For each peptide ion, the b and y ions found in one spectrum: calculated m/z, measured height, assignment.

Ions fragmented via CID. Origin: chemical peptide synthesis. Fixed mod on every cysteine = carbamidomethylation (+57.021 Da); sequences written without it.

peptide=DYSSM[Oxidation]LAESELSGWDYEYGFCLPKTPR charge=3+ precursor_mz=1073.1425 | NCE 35
356.229   1 y6++
366.130   1 b3
373.219   1 y3
436.245   2 y7++
453.162   1 b4
538.289   3 y9++
598.367   11 y5
600.197   3 b5
619.821   5 y10++
684.342   4 y11++
711.451   2 y6
713.281   7 b6
765.874   9 y12++
784.318   10 b7
823.388   14 y13++
871.482   4 y7
913.361   17 b8
916.427   11 y14++
944.938   52 y15++
988.454   52 y16++
1000.393   8 b9
1018.550   5 y8
1044.996   34 y17++
1109.517   25 y18++
1129.435   6 b10
1153.033   100 y19++
1217.555   67 y20++
1238.635   3 y10
1242.519   8 b11
1253.073   93 y21++
1309.615   40 y22++
1329.552   7 b12
1367.678   2 y11
1383.133   22 y23++
1386.573   8 b13
1423.104   3 b24++
1426.649   19 y24++
1470.165   23 y25++
1473.628   3 b25++
1522.154   2 b26++
1530.741   3 y12
1572.652   2 b14
1831.847   1 y14

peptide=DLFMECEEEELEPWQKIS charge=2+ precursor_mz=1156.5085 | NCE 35
347.229   3 y3
376.187   2 b3
475.287   3 y4
636.270   8 b5
661.367   2 y5
758.420   100 y6
796.300   3 b6
887.462   18 y7
903.399   1 y14++
925.343   5 b7
968.919   2 y15++
1000.546   8 y8
1042.453   7 y16++
1047.445   10 b16++
1054.386   9 b8
1098.995   2 y17++
1103.987   72 b17++
1129.589   10 y9
1183.428   11 b9
1258.631   5 y10
1312.471   20 b10
1387.674   4 y11
1425.555   39 b11
1516.717   2 y12
1554.597   99 b12
1676.747   5 y13
1805.790   2 y14
1837.729   4 b14
1965.788   6 b15

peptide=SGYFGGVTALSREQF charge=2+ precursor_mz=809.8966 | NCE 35
294.145   4 y2
308.124   6 b3
423.187   4 y3
455.193   5 b4
512.214   5 b5
554.293   1 y10++
569.235   6 b6
579.289   32 y4
582.804   2 y11++
598.807   6 b12++
656.338   19 y12++
663.328   18 b13++
666.321   77 y5
668.304   33 b7
727.357   100 b14++
737.870   11 y13++
766.381   1 y14++
769.352   16 b8
779.405   47 y6
840.389   15 b9
850.442   38 y7
951.489   94 y8
953.473   35 b10
1040.505   14 b11
1050.558   10 y9
1107.579   19 y10
1164.601   34 y11
1196.606   32 b12
1311.669   6 y12
1325.648   33 b13

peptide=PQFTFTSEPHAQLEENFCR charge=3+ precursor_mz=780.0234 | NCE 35
226.119   4 b2
373.187   6 b3
474.235   2 b4
482.218   1 y3
586.772   2 b10++
596.261   4 y4
621.303   3 b5
622.291   4 b11++
652.296   3 y10++
686.320   4 b12++
700.822   90 y11++
722.351   2 b6
725.304   4 y5
742.862   2 b13++
765.344   2 y12++
807.383   2 b14++
808.860   9 y13++
809.383   2 b7
854.346   7 y6
859.384   26 y14++
871.905   2 b15++
932.918   23 y15++
938.425   12 b8
967.430   6 y7
983.442   36 y16++
1056.976   100 y17++
1095.489   5 y8
1121.005   4 y18++
1166.526   7 y9
1400.638   6 y11

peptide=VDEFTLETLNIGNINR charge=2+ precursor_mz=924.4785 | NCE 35
289.162   6 y2
344.145   2 b3
402.246   7 y3
491.214   4 b4
516.289   32 y4
572.309   2 y10++
573.310   100 y5
592.261   3 b5
686.394   34 y6
705.345   11 b6
752.910   4 y13++
800.437   80 y7
817.431   7 y14++
834.388   17 b7
874.944   2 y15++
913.521   22 y8
935.436   4 b8
1014.569   49 y9
1048.520   20 b9
1143.612   45 y10
1162.563   16 b10
1256.696   17 y11
1275.647   61 b11
1332.668   19 b12
1357.743   12 y12
1446.711   6 b13
1504.812   2 y13
1559.795   15 b14
1673.838   5 b15

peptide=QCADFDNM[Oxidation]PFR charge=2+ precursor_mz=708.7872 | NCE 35
289.096   7 b2
322.187   2 y2
360.134   4 b3
419.240   100 y3
471.711   4 y7++
475.161   5 b4
529.224   5 y8++
564.743   12 y9++
566.276   24 y4
622.229   6 b5
644.758   38 y10++
680.318   40 y5
737.256   9 b6
795.345   58 y6
851.299   3 b7
942.414   43 y7
998.334   7 b8
1057.441   30 y8
1095.387   4 b9
1128.478   26 y9
1242.455   5 b10
1288.509   6 y10